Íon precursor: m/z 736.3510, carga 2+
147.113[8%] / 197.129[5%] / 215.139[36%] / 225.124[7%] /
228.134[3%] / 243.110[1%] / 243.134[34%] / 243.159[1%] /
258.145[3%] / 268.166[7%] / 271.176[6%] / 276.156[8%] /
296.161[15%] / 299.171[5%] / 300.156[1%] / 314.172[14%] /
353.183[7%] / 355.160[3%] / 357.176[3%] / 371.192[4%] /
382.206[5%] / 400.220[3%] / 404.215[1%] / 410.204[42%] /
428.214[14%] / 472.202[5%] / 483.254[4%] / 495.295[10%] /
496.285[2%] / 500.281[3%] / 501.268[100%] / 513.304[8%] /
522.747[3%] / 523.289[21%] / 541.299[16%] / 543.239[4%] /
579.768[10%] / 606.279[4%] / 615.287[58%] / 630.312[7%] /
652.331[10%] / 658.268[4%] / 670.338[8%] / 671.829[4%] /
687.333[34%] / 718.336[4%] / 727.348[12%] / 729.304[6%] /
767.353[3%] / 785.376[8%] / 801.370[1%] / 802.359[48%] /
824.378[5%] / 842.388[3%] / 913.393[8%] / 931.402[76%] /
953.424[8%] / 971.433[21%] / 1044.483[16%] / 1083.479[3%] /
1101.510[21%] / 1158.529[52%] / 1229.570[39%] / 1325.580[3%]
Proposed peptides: {"ELAGGLEDGEPQQ[Deamidated]K": "98%"}
Formula: C61H98N16O26
Calculated monoisotopic mass: 1470.6838 Da
Mass error: +2.5 ppm
Share of listed intensity explained: 92%
Backbone bonds with an ion: 13 of 13
Protein match: Zinc phosphodiesterase ELAC protein 2 (ELAC2, Q9BQ52)
Location: 798-811
Species: Homo sapiens
Observed mass: 1470.687 Da
Peak assignments: 147.11: y1, 276.16: y2, 404.22: y3, 501.27: y4, 630.31: y5, 687.33: y6, 802.36: y7, 931.40: y8, 1044.48: y9, 522.75: y9++, 1101.51: y10, 1158.53: y11, 579.77: y11++, 1229.57: y12, 615.29: y12++, 671.83: y13++, 243.13: b2, 314.17: b3, 371.19: b4, 428.21: b5, 541.30: b6, 670.34: b7, 785.38: b8, 842.39: b9, 971.43: b10, 1325.58: b13, 258.15: y2-H2O, 483.25: y4-H2O, 913.39: y8-H2O, 606.28: y12-H2O++, 225.12: b2-H2O, 296.16: b3-H2O, 353.18: b4-H2O, 410.20: b5-H2O, 523.29: b6-H2O, 652.33: b7-H2O, 767.35: b8-H2O, 824.38: b9-H2O, 953.42: b10-H2O, 215.14: a2, 400.22: a5, 513.30: a6, 727.35: p-H2O++, 228.13: internal GGL, 299.17: internal LAGG, 300.16: internal GLE, 355.16: internal EPQ, 357.18: internal GGLE

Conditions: Species of origin: Homo sapiens. Proteins were cut into peptides with trypsin. Fragmentation technique: HCD.